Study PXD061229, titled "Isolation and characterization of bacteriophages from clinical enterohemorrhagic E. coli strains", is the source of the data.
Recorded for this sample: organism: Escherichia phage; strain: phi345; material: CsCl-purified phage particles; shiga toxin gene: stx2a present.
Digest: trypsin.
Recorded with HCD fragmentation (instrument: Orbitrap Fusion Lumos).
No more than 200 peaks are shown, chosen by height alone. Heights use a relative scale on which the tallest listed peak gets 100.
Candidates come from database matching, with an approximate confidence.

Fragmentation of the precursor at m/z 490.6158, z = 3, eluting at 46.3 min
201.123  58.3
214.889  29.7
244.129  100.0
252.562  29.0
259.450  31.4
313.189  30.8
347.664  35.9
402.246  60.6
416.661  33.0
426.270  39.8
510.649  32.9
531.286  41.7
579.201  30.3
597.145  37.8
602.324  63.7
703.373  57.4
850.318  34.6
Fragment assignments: internal-IQA 313.189; y4 402.246; b4 426.270; y5 531.286; y6 602.324; y7 703.373
Plausible peptides:
  IIQAIEVTAEGIGR - 0.90
Precursor mass error: +0.4 ppm; Intensity explained: 39%; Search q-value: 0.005; Peptide ends: one end was not made by the enzyme